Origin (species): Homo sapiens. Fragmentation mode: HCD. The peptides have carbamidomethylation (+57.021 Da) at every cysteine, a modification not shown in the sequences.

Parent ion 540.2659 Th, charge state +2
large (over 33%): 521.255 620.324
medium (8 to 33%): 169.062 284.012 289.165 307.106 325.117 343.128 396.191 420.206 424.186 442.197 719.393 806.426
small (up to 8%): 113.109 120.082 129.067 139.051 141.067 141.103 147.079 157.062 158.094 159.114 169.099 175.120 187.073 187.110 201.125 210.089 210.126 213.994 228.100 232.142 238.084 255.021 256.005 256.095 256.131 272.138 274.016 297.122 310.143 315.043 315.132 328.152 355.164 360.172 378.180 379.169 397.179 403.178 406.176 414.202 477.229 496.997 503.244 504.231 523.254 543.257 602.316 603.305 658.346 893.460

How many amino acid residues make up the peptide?
11 amino acid residues.

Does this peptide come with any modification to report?
No modifications to list.

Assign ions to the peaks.
y1 +R 175.120, y2 +G 232.142, y3 +G 289.165, y4 +M 420.206, y5 +T 521.255, y6 +V 620.324, y7 +V 719.393, y8 +S 806.426, y9 +S 893.460, b2 +EG 187.073, y1-NH3 158.094, y3-NH3 272.138, y4-NH3 403.178, y5-H2O 503.244, y5-NH3 504.231, y6-H2O 602.316, b2-H2O 169.062, b3-H2O 256.095, b4-H2O 343.128, b5-H2O 442.197, int. SV-CO 159.114, int. SV-H2O 169.099, int. SV 187.110, int. VT 201.125

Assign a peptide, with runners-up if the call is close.
EGSSVVTMGGR, probability 99%